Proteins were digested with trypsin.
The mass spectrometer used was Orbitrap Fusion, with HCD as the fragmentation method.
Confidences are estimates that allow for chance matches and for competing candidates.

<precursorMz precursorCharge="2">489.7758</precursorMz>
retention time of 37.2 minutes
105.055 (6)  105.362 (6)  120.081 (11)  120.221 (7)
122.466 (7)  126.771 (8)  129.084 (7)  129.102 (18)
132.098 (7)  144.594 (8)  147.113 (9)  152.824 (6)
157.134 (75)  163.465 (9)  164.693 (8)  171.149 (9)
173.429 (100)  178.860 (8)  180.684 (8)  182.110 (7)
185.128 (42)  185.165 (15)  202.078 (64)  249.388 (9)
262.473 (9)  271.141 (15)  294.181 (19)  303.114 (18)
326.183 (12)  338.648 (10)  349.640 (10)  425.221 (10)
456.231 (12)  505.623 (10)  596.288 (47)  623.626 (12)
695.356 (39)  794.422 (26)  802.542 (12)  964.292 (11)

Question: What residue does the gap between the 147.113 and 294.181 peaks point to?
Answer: The spacing of 147.068 matches phenylalanine (F), whose residue mass is 147.068.

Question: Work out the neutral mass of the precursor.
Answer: A neutral mass of 977.537 Da follows from (m/z − 1.00728) × 2.

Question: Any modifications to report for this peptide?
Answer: Modifications to report: none.

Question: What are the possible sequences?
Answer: ALVVGNMFK (0.99)

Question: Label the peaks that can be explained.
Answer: 157.134 is a2, 596.288 is y5, 185.128 is b2, 695.356 is y6, 794.422 is y7, 294.181 is y2, 129.102 is y1-H2O, 303.114 is internal GNM, 271.141 is internal VGN, 120.081 is imm. F, 425.221 is y3, 147.113 is y1

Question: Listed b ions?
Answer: b2.

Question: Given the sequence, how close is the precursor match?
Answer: Referenced to the computed m/z of 489.7757, the error is +0.2 ppm.

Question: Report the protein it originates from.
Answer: Titin isoform X1 (ttn.2, A0A1S3PNJ9, Salmo salar), residues 19757 to 19765.